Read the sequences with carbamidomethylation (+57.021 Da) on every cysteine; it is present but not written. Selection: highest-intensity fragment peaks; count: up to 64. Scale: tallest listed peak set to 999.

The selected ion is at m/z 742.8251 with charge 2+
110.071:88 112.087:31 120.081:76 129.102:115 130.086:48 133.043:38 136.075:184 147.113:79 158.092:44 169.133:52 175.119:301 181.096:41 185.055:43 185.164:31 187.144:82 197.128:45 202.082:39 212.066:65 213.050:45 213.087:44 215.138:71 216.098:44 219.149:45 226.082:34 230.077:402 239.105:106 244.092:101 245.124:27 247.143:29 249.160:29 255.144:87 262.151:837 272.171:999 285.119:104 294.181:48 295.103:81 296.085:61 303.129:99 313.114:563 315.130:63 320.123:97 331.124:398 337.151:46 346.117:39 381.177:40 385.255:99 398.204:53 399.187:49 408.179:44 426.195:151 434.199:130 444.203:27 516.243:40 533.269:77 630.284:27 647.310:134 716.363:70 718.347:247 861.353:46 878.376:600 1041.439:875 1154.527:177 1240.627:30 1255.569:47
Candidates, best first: {"DNTLYCANVGDSR": "99%"}
Theoretical neutral mass: 1483.6362 Da; Mass error: -0.3 ppm; Share of listed intensity explained: 67%; Cleavages seen: 10 of 12; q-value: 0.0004; Order taken from the database: D1-N2, G10-D11
Fragment ions:
110.071 88 n/a
112.087 31 Imm-R-17
120.081 76 n/a
129.102 115 n/a
130.086 48 n/a
133.043 38 Imm-C(cam)
136.075 184 Imm-Y
147.113 79 n/a
158.092 44 y1-17
169.133 52 n/a
175.119 301 y1
181.096 41 n/a
185.055 43 n/a
185.164 31 n/a
187.144 82 int. TL-28
197.128 45 int. TL-18
202.082 39 a2
212.066 65 b2-18
213.050 45 b2-17
213.087 44 n/a
215.138 71 int. TL
216.098 44 int. NT
219.149 45 n/a
226.082 34 n/a
230.077 402 b2
239.105 106 n/a
244.092 101 n/a
245.124 27 y2-17
247.143 29 n/a
249.160 29 n/a
255.144 87 n/a
262.151 837 y2
272.171 999 n/a
285.119 104 n/a
294.181 48 n/a
295.103 81 n/a
296.085 61 n/a
303.129 99 a3
313.114 563 b3-18
315.130 63 n/a
320.123 97 n/a
331.124 398 b3
337.151 46 n/a
346.117 39 int. CAN
381.177 40 n/a
385.255 99 n/a
398.204 53 n/a
399.187 49 n/a
408.179 44 n/a
426.195 151 b4-18
434.199 130 y4
444.203 27 b4
516.243 40 y5-17
533.269 77 y5
630.284 27 y6-17
647.310 134 y6
716.363 70 n/a
718.347 247 y7
861.353 46 y8-17
878.376 600 y8
1041.439 875 y9
1154.527 177 y10
1240.627 30 n/a
1255.569 47 y11

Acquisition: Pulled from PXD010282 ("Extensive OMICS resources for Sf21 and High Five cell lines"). The study's record names Spodoptera frugiperda and Trichoplusia ni. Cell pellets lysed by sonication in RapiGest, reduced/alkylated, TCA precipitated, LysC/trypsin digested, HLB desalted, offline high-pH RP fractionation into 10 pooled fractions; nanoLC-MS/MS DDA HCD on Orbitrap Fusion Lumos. Conditions of this sample: strain: Sf21; material: cells; extract: tryptic peptides, high pH reversed-phase prefractionated; method: MaxQuant Andromeda peak list, HCD FTMS. The sample was digested using trypsin. Note that fragments of known charge are reported as if singly charged.